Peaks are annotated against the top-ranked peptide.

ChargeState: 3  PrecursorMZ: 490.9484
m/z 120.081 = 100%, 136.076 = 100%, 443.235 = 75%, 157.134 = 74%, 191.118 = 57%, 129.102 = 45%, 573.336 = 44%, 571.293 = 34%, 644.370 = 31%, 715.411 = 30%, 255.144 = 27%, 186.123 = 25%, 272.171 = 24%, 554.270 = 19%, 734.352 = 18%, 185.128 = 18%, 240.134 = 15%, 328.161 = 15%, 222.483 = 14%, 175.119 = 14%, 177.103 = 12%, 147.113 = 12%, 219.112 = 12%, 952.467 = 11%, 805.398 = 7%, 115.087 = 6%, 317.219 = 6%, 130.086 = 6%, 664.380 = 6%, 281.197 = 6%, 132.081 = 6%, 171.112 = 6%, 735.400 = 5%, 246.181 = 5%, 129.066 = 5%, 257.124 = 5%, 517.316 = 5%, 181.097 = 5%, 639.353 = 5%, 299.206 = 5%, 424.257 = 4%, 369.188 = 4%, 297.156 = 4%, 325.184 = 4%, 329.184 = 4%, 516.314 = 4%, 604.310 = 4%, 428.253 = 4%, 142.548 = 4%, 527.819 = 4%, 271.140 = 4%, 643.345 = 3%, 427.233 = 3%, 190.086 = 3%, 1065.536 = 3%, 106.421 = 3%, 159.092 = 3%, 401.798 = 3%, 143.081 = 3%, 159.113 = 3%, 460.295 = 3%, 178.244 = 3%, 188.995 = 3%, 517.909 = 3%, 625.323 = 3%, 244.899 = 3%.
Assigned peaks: 147.113 -> y1, 246.181 -> y2, 317.219 -> y3, 159.113 -> y3(2+), 516.314 -> y5, 573.336 -> y6, 644.370 -> y7, 715.411 -> y8, 185.128 -> b2, 129.102 -> y1-H2O, 130.086 -> y1-NH3, 299.206 -> y3-H2O, 428.253 -> y4-NH3, 325.184 -> b4-H2O, 424.257 -> b5-H2O, 157.134 -> a2, 257.124 -> internal-GAQ, 271.140 -> internal-AQA, 328.161 -> internal-AGAQ, 329.184 -> internal-GTVA
Call: AIGTVAGSVAAGAQAVK (99%)
Elemental formula: C63H111N19O21
Calculated monoisotopic mass: 1469.8202 Da
Mass error: +2.2 ppm
Intensity explained: 32%
Cleavages seen: 8 of 16
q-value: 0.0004
Protein match: Trehalose-6-phosphate synthase (BJF96_g4977, A0A366NMT1)
Location: 488-504
Precursor neutral mass: 1469.823 Da

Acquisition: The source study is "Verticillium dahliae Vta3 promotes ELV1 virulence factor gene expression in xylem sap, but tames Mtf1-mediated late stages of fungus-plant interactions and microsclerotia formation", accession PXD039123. The sample was sourced from Verticillium dahliae JR2. Protein digestion was performed with trypsin. Acquisition was done on Q Exactive HF. Note that fragments of known charge are reported as if singly charged.